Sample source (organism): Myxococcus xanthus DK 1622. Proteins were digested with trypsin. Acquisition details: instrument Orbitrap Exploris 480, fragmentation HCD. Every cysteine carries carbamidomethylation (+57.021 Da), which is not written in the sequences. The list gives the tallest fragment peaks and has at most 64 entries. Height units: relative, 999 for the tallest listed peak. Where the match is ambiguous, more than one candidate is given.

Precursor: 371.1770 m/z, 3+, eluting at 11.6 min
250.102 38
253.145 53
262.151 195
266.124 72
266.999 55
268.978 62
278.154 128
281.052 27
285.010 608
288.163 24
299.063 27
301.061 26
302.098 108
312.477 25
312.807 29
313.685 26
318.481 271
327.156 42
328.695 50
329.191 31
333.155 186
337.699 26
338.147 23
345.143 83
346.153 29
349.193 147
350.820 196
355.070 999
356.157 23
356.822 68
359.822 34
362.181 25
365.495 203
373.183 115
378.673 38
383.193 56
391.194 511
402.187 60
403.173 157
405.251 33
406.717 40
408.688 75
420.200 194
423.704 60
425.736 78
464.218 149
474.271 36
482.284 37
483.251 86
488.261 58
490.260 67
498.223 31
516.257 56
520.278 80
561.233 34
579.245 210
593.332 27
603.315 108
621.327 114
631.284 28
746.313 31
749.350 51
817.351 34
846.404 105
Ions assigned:
278.154	y2 +MK
349.193	y3 +A
464.218	y4 +D
579.245	y5 +D
749.350	y7 +GI
846.404	y8 +P
423.704	y8++
266.124	b2 +QH
420.200	b4 +PG
561.233	y5-H2O
346.153	b3-NH3
402.187	b4-H2O
403.173	b4-NH3
516.257	b5-NH3
631.284	b6-NH3
746.313	b7-NH3
817.351	b8-NH3
408.688	b8-H2O++
302.098	internal DDA
383.193	internal PGID
498.223	internal PGIDD
First choice: QHPGIDDAMK
Match confidence: high
Next best: -
Formula: C46H74N14O16S | Calculated mass: 1110.5128 Da | Precursor error: -3.3 ppm | Matched intensity: 27% | Protein's organism: Myxococcus xanthus | Residues whose order the peaks leave open: Q1-H2, M9-K10
Another precursor seems to contribute: KLYDTVESR/3 at m/z 370.86, with y2 262.151, y3 391.194, b3 405.251, y4 490.260, b4 520.278, b5 621.327